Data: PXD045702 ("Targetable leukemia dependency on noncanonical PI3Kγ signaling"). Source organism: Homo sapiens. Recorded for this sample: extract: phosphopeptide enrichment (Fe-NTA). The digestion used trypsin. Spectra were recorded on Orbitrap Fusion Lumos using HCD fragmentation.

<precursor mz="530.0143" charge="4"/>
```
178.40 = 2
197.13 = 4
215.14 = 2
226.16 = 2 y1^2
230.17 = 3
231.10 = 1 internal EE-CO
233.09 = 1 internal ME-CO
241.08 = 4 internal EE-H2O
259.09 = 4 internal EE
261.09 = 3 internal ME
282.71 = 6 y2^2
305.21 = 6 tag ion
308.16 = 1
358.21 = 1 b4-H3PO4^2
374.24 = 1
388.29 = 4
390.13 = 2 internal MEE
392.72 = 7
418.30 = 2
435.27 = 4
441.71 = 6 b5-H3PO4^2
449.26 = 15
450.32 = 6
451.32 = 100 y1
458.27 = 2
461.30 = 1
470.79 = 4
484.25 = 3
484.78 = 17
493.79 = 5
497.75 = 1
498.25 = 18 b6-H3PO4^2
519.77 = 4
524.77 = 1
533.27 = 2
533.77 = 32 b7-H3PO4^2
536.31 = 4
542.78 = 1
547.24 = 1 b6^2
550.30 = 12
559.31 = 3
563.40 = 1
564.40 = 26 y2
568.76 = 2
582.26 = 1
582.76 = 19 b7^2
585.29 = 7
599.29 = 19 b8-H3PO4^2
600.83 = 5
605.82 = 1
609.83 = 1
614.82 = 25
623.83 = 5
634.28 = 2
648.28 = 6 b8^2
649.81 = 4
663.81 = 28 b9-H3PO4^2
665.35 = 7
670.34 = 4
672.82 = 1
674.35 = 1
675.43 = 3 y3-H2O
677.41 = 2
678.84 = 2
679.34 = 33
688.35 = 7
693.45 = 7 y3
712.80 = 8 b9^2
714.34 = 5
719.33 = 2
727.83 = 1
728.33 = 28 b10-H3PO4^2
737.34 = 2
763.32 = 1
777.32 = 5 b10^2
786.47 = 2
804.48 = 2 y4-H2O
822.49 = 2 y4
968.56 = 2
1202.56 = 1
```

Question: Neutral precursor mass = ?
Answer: Applying (m/z − 1.00728) × 4 yields 2116.028 Da.

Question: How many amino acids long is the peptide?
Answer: Length: 12 residues.

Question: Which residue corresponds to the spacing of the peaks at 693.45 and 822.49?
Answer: The match is glutamate (E): gap 129.04, residue mass 129.04.

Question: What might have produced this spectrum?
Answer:
* (tmtpro)-S(ph)RQGS(ph)LAMEELK(tmtpro) | firm

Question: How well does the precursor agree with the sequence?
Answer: A theoretical m/z of 530.0144 puts the error at -0.2 ppm.

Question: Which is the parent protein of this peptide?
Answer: Leukosialin (SPN, P16150), residues 351 to 362.

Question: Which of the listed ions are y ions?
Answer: y1, y2, y3 and y4.